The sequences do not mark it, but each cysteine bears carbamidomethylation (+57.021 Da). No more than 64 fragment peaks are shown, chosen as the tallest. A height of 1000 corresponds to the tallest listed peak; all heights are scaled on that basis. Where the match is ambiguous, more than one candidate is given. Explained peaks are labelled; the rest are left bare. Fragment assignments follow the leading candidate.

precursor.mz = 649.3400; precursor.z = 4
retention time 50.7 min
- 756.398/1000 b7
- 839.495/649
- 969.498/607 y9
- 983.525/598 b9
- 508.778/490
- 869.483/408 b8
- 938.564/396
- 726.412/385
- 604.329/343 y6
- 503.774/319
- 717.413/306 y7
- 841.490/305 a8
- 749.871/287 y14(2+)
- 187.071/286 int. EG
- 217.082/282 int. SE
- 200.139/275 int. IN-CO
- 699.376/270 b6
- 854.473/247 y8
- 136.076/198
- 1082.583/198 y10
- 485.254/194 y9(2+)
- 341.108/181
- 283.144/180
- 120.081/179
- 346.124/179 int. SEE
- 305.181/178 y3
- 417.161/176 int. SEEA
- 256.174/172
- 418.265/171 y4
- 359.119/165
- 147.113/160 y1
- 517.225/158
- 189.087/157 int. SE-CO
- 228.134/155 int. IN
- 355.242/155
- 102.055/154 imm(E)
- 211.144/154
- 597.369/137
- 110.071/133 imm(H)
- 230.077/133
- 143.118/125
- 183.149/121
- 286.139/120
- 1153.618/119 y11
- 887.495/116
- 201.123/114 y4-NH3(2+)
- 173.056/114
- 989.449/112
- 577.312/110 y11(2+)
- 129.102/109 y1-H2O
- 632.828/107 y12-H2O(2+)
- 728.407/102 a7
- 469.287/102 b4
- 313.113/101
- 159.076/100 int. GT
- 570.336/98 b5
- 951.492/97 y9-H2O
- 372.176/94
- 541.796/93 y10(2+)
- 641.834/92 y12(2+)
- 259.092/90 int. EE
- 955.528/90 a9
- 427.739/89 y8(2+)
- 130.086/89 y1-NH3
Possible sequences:
#1 IRAQTEGINISEEALN(+0.98)HLGEIGTK 99%
Elemental formula: C110H184N32O40
Monoisotopic mass: 2593.3348 Da
Precursor mass error: -1.5 ppm
Backbone bonds with an ion: 17 of 23

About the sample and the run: The sample comes from Homo sapiens. Sample details: strain: HEK293; material: cells; extract: total proteome; method: SILAC labelling; fraction: 06. The digest was prepared with trypsin. The fragmentation method was HCD.